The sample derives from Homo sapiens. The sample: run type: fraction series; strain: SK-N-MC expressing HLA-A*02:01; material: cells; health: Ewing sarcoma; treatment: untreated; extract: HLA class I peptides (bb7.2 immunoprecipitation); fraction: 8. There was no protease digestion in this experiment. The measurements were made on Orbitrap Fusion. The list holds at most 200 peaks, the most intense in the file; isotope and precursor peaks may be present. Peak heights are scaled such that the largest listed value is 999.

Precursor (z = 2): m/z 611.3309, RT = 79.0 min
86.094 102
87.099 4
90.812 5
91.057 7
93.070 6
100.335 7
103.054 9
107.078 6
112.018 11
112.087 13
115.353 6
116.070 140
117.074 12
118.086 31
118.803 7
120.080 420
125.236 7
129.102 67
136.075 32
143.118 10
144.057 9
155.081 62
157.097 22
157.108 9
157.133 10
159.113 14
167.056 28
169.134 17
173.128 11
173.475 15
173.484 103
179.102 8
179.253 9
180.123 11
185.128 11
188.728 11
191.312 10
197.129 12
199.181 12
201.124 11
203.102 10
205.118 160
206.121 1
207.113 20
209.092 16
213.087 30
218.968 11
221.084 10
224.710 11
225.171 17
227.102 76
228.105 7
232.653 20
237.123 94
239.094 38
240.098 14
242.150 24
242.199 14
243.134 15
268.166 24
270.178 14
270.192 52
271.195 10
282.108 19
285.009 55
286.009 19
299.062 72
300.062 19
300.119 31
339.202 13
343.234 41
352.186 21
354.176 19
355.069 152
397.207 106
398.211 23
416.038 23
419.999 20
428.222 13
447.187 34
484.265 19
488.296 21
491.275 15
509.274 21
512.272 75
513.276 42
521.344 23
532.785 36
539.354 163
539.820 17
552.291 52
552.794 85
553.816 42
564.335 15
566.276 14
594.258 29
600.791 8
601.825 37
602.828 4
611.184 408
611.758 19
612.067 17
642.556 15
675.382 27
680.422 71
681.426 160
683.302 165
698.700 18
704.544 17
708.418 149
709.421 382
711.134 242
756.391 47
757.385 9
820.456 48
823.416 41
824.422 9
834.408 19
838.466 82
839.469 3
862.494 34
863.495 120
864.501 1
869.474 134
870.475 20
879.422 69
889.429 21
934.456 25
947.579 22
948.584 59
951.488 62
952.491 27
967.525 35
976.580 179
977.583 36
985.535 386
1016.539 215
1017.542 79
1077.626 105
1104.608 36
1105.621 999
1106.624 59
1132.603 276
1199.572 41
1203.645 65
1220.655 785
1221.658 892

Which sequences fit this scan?
KLTPVPDSFFA
Probability: 0.99

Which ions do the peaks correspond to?
86.094 -> imm(L/I), 120.080 -> imm(F), 237.123 -> y2, 270.178 -> b5^2, 282.108 -> PDS-H2O internal, 300.119 -> PDS internal, 343.234 -> b3, 447.187 -> PDSF internal, 484.265 -> b9-H2O^2, 521.344 -> b5-H2O, 539.354 -> b5, 594.258 -> PDSFF internal, 683.302 -> y6, 820.456 -> b8-H2O, 838.466 -> b8, 839.469 -> b8 isotope, 879.422 -> y8, 967.525 -> b9-H2O, 985.535 -> b9, 1104.608 -> a10, 1132.603 -> b10
Further peaks fit a co-eluting peptide: GVLQDKDLFSV [z=2] - 118.086 -> y1, 157.097 -> b2, 205.118 -> y2, 352.186 -> y3, 756.391 -> b7, 823.416 -> y7, 869.474 -> b8, 1016.539 -> b9